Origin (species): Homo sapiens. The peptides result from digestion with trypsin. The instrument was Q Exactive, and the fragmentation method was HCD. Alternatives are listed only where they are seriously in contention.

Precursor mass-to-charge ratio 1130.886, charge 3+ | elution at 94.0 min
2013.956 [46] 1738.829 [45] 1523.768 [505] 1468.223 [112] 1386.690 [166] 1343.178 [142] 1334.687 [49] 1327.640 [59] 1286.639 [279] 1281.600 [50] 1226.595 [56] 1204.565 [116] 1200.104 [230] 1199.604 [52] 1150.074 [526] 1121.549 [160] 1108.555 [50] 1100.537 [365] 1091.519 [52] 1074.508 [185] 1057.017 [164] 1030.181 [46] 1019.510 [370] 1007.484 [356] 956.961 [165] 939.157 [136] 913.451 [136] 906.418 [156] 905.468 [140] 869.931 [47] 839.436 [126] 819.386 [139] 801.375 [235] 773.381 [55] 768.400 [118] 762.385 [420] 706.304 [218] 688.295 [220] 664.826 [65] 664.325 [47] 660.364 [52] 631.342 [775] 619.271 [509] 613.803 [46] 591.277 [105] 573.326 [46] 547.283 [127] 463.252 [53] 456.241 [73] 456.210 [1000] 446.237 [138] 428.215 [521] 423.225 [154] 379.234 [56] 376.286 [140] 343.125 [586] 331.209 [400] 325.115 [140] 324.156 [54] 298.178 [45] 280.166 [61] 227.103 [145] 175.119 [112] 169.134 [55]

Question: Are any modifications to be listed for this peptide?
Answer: Modified: yes (cyclisation to pyroglutamate on the N-terminus and propionamide on C23).

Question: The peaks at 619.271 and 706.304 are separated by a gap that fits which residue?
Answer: The gap comes to 87.033. The residue that fits is serine (S), residue mass 87.032.

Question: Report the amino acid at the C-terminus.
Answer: It is lysine (K).

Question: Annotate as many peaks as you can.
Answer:
- internal PVT-H2O, 280.166
- internal PVT, 298.178
- b4-H2O, 325.115
- b4, 343.125
- a5, 428.215
- b5, 456.210
- y4, 463.252
- a6, 591.277
- y11(2+), 613.803
- b6, 619.271
- y6, 631.342
- y12(2+), 664.325
- y12(2+) iso1, 664.826
- b7-H2O, 688.295
- b7, 706.304
- y14(2+), 762.385
- y7, 768.400
- b8-H2O, 801.375
- b8, 819.386
- y8, 839.436
- y16(2+), 869.931
- b9, 906.418
- y17(2+), 913.451
- y18(2+), 956.961
- y19(2+), 1007.484
- y20(2+), 1057.017
- b11-H2O, 1074.508
- y21-H2O(2+), 1091.519
- y21(2+), 1100.537
- y22(2+), 1150.074
- y23(2+), 1199.604
- y11, 1226.595
- y25(2+), 1286.639
- y12, 1327.640
- y26(2+), 1343.178
- y27(2+), 1386.690
- y28(2+), 1468.223
- y14, 1523.768
- y19, 2013.956

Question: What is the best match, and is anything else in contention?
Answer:
1) [Gln->pyro-Glu]-QSSGLYSLSSVVSVTSSSQPVTC[Propionamide]NVAHPATNTK (confidence 99%)